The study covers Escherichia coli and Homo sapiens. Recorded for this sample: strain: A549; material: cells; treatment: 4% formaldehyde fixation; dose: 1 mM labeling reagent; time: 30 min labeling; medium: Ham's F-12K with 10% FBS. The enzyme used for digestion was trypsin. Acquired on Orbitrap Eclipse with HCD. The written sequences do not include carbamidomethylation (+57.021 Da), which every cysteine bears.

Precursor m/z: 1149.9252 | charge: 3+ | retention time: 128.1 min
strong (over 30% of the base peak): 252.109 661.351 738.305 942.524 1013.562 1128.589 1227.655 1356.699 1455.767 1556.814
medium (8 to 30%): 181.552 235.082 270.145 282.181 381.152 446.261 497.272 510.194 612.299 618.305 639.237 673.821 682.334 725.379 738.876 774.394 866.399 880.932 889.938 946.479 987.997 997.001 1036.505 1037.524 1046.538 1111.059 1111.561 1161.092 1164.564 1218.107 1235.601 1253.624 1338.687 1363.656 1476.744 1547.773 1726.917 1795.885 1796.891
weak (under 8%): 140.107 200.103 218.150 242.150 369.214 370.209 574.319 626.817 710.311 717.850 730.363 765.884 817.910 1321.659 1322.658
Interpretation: NHEEEVKGLQAQIASSGLTVEVDAPK[Propionyl]SQDLAK (prob. 0.90)
Mods: propionylation on K26
Molecular formula: C147H243N41O54
Theoretical neutral mass: 3446.7529 Da
Bond coverage: 26 of 31
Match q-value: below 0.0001
From protein: Keratin, type I cytoskeletal 18 (KRT18, P05783)
Residues: 216-247
Organism: Homo sapiens
Precursor neutral mass: 3446.754 Da
Order not shown by the fragments: N1-H2, G8-L9, P25-K26, D29-L30, A31-K32
Peak annotations:
218.150  y2
446.261  y4
574.319  y5
661.351  y6
942.524  y8
1013.562  y9
1128.589  y10
1227.655  y11
1356.699  y12
1455.767  y13
1556.814  y14
1726.917  y16
252.109  b2
381.152  b3
510.194  b4
639.237  b5
738.305  b6
866.399  b7
1036.505  b9
1164.564  b10
1235.601  b11
618.305  b11²⁺
1363.656  b12
682.334  b12²⁺
1476.744  b13
738.876  b13²⁺
1547.773  b14
774.394  b14²⁺
817.910  b15²⁺
889.938  b17²⁺
946.479  b18²⁺
997.001  b19²⁺
1046.538  b20²⁺
1111.059  b21²⁺
1218.107  b23²⁺
1253.624  b24²⁺
1111.561  y10-NH3
1338.687  y12-H2O
235.082  b2-NH3
673.821  b12-NH3²⁺
730.363  b13-NH3²⁺
765.884  b14-NH3²⁺
880.932  b17-H2O²⁺
987.997  b19-H2O²⁺
1037.524  b20-H2O²⁺
710.311  a6
200.103  int QA
242.150  int LQ
282.181  int PK[Propionyl]
369.214  int PK[Propionyl]S
370.209  int GLQA
497.272  int PK[Propionyl]SQ
612.299  int PK[Propionyl]SQD
725.379  int PK[Propionyl]SQDL